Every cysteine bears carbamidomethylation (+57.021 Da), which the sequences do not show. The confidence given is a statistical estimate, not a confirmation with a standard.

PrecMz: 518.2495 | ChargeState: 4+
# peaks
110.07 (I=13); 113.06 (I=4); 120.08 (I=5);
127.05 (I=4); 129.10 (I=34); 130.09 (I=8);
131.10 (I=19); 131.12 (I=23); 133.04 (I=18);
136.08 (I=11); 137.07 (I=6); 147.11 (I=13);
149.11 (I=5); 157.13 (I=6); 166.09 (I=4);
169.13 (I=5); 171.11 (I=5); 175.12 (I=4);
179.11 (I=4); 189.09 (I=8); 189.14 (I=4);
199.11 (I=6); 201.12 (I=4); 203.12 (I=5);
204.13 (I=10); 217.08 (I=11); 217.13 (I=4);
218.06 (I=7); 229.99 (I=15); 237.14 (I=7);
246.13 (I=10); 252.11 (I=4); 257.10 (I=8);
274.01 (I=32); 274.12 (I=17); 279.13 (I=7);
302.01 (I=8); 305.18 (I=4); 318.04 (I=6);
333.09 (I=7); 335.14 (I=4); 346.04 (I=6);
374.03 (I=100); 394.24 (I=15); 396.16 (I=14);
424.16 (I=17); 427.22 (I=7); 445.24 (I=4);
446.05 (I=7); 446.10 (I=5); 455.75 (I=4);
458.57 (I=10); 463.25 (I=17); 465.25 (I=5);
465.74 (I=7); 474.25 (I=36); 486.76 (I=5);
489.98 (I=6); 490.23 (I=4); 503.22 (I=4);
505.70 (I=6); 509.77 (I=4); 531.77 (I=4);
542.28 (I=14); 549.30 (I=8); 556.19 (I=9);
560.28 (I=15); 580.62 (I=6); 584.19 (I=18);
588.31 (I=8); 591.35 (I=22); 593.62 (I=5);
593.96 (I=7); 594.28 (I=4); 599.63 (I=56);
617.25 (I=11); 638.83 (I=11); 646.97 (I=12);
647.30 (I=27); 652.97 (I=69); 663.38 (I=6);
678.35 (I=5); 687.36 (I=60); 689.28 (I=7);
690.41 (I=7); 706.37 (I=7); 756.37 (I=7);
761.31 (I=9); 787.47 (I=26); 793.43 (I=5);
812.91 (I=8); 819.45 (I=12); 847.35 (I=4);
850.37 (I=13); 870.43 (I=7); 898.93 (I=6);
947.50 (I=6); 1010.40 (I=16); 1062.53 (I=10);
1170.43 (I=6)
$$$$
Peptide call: ICGDGGHPTIDCPVKGTTGK 99%
Mods: only the fixed ones
Intensity explained: 49%
Source protein: Splicing factor-like protein 1 (SF1, Q9LU44)
Taxon: Arabidopsis thaliana
Precursor neutral mass: 2068.969 Da
Stretches of unproven order: G5-H7, G16-T17
Assigned peaks: 147.11 y1 | 204.13 y2 | 305.18 y3 | 463.25 y5 | 591.35 y6 | 690.41 y7 | 787.47 y8 | 394.24 y8^2 | 947.50 y9 | 474.25 y9^2 | 1062.53 y10 | 531.77 y10^2 | 588.31 y11^2 | 638.83 y12^2 | 687.36 y13^2 | 458.57 y13^3 | 812.91 y16^2 | 542.28 y16^3 | 870.43 y17^2 | 580.62 y17^3 | 898.93 y18^2 | 599.63 y18^3 | 652.97 y19^3 | 489.98 y19^4 | 274.12 b2 | 129.10 y1-H2O | 130.09 y1-NH3 | 445.24 y5-H2O | 465.25 y9-H2O^2 | 465.74 y9-NH3^2 | 678.35 y13-H2O^2 | 246.13 a2 | 171.11 int(PT-CO) | 199.11 int(PT) | 218.06 int(CG) | 252.11 int(GGH) | 333.09 int(CGD) | 427.22 int(PTID) | 110.07 immonium H | 133.04 immonium C(cam) | 490.23 y19^4 13C

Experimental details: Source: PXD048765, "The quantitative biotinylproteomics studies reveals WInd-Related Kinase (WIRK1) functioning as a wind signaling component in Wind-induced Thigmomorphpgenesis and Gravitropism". The analysed material came from Arabidopsis thaliana. Sample details: material: aerial parts; treatment: wind 4 m/s for 5 min; genotype: MKK1-TurboID transgenic. What were the spectra measured on? Orbitrap Fusion Lumos.